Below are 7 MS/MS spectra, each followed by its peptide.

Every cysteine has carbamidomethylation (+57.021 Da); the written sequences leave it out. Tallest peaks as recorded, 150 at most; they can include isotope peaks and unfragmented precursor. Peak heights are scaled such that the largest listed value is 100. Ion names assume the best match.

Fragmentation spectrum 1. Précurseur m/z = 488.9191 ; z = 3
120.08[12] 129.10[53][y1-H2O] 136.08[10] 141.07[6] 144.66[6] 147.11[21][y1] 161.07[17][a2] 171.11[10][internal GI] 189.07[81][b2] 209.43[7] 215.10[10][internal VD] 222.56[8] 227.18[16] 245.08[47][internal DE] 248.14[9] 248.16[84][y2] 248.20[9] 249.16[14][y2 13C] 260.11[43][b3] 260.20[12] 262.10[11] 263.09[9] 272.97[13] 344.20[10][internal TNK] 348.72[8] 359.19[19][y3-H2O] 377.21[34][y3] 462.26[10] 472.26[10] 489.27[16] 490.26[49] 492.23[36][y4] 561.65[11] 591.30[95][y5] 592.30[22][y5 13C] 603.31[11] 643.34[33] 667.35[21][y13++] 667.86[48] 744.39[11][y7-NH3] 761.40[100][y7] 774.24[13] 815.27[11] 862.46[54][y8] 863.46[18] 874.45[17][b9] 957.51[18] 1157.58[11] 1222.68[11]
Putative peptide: MGATNKTGIVDETK
Confidence: confident, 99%
Order not fixed by the main ion series: T4-K6, G8-I9

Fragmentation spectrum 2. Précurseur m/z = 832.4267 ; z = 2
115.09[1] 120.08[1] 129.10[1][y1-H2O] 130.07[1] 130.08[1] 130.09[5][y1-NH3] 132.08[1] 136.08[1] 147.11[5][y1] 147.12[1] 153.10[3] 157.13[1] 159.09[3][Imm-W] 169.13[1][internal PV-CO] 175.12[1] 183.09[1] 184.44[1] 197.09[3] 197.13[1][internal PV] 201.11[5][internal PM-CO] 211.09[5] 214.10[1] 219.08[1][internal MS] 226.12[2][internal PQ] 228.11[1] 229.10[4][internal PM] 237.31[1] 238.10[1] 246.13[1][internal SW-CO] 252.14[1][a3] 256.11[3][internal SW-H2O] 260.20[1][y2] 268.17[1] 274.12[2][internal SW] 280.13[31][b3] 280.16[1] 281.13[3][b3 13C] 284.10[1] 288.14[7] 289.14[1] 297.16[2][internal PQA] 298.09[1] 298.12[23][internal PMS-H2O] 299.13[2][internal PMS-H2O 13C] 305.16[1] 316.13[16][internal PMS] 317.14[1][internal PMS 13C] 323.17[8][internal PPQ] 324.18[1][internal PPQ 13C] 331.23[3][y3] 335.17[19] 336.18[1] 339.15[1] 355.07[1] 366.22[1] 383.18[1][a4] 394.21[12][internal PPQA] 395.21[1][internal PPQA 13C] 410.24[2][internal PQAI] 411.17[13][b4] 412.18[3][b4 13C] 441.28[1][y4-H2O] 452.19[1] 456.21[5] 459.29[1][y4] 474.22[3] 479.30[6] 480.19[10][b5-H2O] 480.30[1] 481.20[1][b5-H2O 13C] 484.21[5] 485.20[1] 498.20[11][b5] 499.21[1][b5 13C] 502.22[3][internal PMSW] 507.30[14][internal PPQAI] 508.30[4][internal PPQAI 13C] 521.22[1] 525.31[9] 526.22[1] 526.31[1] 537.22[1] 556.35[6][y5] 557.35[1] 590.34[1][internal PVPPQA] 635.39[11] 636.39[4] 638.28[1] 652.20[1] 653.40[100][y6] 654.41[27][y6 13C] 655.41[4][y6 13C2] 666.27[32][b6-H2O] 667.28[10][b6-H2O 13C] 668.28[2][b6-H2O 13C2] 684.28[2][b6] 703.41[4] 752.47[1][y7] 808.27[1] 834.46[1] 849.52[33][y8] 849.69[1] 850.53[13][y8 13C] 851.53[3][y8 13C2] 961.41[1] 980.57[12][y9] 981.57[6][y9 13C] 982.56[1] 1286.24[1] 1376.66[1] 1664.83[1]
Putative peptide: [Gln->pyro-Glu]-QAPMSWMPVPPQAIK
Confidence: confident, 99%
Order not fixed by the main ion series: Q1-P3

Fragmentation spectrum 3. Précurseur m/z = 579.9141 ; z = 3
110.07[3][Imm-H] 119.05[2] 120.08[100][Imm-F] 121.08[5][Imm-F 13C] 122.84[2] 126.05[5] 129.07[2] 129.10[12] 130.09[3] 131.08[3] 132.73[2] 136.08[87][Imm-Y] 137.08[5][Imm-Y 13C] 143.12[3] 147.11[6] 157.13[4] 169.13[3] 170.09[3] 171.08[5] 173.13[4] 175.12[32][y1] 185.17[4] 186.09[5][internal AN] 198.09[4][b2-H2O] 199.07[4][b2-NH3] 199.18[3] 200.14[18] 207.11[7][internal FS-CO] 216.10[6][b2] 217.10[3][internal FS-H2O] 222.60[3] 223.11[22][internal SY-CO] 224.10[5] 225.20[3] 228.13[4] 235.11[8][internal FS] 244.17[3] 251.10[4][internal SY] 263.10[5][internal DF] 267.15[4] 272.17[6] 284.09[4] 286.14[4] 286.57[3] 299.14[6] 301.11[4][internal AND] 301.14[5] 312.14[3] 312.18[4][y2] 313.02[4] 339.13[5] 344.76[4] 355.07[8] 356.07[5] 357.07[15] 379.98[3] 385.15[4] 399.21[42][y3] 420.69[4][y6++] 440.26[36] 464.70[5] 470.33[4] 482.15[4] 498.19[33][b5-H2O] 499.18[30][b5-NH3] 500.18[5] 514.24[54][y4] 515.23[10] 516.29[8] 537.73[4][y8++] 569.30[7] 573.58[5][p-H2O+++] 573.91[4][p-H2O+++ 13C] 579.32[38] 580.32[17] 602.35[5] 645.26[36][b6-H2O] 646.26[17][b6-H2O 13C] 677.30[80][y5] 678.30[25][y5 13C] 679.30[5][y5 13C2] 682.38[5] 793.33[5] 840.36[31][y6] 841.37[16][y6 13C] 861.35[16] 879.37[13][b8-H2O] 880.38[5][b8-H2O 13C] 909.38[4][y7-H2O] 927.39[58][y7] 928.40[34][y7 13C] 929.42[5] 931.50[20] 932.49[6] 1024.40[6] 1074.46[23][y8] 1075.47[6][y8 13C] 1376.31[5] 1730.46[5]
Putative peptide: QSANDFFSYYDSHR as its M+1 isotope
Confidence: fairly confident, 90%
Order not fixed by the main ion series: Q1-S2, A3-F6

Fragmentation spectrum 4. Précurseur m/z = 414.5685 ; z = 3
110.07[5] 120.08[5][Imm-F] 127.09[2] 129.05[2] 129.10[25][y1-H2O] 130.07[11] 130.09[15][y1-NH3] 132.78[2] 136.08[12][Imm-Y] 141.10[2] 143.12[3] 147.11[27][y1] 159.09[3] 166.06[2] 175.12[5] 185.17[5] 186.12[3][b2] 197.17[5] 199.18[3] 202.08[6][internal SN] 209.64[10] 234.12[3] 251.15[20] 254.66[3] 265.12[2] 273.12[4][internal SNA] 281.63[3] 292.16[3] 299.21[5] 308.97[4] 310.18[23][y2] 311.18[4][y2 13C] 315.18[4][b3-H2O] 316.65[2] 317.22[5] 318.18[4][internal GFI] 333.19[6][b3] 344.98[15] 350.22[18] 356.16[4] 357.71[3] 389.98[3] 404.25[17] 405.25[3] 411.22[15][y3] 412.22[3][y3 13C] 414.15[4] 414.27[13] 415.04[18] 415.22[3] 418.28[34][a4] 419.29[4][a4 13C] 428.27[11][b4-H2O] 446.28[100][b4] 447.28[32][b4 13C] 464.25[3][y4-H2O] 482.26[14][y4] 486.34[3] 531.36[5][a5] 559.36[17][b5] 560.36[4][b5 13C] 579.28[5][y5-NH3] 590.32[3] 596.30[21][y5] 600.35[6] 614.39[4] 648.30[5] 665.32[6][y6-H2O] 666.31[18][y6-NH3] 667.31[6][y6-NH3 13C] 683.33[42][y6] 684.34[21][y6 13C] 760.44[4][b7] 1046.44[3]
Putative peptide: KGFIISNATYK
Confidence: confident, 99%
Order not fixed by the main ion series: K1-G2

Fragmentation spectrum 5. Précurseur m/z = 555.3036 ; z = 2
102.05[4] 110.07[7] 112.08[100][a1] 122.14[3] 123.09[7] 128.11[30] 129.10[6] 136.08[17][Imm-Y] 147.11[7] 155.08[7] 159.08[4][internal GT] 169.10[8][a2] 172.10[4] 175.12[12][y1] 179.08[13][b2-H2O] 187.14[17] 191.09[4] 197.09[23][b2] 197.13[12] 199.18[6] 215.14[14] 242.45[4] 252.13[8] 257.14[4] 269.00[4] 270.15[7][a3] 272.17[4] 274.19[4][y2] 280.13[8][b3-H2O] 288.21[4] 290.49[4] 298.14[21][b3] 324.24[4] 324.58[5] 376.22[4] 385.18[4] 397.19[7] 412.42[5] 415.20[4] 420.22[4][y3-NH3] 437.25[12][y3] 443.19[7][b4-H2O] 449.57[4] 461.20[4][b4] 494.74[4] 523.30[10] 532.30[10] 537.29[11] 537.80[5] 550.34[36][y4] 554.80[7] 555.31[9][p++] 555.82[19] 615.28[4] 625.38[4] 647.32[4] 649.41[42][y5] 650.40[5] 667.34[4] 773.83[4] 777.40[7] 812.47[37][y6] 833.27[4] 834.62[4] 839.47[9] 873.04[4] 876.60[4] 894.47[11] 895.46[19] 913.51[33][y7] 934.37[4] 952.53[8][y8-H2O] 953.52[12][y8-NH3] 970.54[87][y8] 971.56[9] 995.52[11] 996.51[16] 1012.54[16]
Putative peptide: [Acetyl]-PGTYVIYVR
Confidence: confident, 99%
Order not fixed by the main ion series: none

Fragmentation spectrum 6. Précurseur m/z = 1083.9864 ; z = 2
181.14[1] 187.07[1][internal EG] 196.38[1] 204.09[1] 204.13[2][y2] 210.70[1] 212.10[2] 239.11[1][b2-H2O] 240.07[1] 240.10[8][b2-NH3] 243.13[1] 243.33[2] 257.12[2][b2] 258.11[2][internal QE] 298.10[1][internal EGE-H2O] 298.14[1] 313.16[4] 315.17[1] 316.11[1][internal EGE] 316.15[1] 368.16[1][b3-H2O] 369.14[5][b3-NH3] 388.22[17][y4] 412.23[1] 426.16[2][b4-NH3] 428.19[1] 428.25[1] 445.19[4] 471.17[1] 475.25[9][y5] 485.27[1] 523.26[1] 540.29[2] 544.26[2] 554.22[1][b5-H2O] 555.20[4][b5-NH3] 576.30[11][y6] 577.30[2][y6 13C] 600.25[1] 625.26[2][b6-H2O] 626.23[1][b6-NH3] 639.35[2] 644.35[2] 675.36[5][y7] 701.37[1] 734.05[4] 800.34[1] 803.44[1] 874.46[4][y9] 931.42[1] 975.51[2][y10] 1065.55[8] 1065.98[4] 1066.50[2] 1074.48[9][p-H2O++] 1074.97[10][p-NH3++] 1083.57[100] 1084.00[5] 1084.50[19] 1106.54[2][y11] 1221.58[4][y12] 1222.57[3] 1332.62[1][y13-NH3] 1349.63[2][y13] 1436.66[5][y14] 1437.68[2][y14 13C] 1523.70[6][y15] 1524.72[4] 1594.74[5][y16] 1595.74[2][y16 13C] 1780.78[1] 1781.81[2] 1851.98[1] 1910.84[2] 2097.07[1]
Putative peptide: QQEGEASSQDMTAQVTSPSGK as its M+1 isotope
Confidence: fairly confident, 90%
Order not fixed by the main ion series: E3-E5, A13-Q14, P18-S19, G20-K21

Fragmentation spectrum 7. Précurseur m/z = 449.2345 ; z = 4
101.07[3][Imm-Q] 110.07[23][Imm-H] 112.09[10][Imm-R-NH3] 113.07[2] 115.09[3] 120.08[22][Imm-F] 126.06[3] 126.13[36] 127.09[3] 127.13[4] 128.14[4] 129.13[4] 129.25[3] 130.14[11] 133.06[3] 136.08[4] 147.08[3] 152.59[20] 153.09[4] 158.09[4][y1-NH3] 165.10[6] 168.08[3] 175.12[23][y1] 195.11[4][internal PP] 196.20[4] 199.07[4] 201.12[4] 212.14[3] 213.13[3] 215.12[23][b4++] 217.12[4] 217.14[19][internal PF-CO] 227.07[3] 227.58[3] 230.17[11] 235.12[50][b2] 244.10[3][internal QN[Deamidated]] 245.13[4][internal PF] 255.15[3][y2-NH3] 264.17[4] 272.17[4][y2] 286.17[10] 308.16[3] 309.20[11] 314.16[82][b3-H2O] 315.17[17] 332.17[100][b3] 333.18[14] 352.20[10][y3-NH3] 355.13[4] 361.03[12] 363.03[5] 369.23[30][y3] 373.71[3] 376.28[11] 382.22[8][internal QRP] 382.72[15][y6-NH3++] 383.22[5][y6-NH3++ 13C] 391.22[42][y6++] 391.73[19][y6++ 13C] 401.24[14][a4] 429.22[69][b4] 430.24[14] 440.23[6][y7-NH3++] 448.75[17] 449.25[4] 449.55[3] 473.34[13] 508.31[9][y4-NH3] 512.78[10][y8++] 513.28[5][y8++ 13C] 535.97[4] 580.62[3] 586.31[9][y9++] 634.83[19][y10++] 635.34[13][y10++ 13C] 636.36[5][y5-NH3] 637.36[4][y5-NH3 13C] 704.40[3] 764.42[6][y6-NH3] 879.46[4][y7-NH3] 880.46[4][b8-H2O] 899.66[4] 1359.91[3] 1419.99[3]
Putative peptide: HPPPPPFQN[Deamidated]QQRPPR
Confidence: fairly confident, 95%
Order not fixed by the main ion series: H1-P2, Q8-N9, Q10-R12

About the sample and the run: The sample under study is from Homo sapiens. The enzyme used for digestion was trypsin. Fragmentation mode: HCD.